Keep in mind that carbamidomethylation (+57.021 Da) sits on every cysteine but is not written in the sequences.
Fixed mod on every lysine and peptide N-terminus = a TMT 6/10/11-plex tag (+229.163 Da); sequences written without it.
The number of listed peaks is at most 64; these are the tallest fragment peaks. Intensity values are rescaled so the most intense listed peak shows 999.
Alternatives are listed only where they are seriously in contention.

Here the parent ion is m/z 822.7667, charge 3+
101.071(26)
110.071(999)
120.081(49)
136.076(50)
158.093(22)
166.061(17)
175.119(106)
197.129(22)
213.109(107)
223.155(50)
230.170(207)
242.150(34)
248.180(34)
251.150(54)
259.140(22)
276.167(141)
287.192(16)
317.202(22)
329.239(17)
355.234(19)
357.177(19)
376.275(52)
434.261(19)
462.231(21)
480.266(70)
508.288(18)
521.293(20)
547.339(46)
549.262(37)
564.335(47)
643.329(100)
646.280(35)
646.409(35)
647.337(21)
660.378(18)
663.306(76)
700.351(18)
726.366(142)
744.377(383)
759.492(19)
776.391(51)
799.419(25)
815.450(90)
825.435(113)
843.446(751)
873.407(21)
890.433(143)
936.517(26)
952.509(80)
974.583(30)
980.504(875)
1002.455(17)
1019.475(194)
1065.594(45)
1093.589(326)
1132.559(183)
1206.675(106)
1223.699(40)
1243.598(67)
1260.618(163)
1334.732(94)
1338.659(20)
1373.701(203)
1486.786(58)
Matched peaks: 175.119: y1 +R | 276.167: y2 +T | 462.231: y4 +GE | 549.262: y5 +S | 663.306: y6 +N | 776.391: y7 +I | 890.433: y8 +N | 1019.475: y9 +E | 1132.559: y10 +L | 1260.618: y11 +Q | 1373.701: y12 +L | 1486.786: y13 +L | 317.202: b1 +S | 480.266: b2 +Y | 643.329: b3 +Y | 744.377: b4 +T | 843.446: b5 +V | 980.504: b6 +H | 1093.589: b7 +L | 1206.675: b8 +L | 1334.732: b9 +Q | 158.093: y1-NH3 | 259.140: y2-NH3 | 646.280: y6-NH3 | 873.407: y8-NH3 | 1002.455: y9-NH3 | 1243.598: y11-NH3 | 726.366: b4-H2O | 825.435: b5-H2O | 815.450: a5 | 952.509: a6 | 1065.594: a7 | 223.155: int. HL-CO | 242.150: int. LQ | 251.150: int. HL | 355.234: int. LLQ | 357.177: int. LEN | 101.071: imm Q | 110.071: imm H | 136.076: imm Y | 230.170: cleaved tag
Putative IDs:
1. SYYTVHLLQLENINSGETR - 99%
Chemical formula: C106[13C]4H173N28[15N]O35
Precursor error: +1.2 ppm
Explained intensity: 90%
Backbone bonds with an ion: 17 of 18
Protein's organism: Homo sapiens
Observed mass: 2465.278 Da
Order not shown by the fragments: G16-E17

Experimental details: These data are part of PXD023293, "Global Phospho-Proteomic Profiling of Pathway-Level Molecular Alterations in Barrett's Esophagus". Sample source (organism): Homo sapiens. Experimental condition: material: esophageal biopsy; multiplexed: Barrett's esophagus, paired adjacent normal and non-Barrett's control biopsies. Proteins were digested with trypsin. Instrument of acquisition: Q Exactive HF-X. Fragment m/z values are singly charged equivalents where a charge could be assigned, and as recorded otherwise.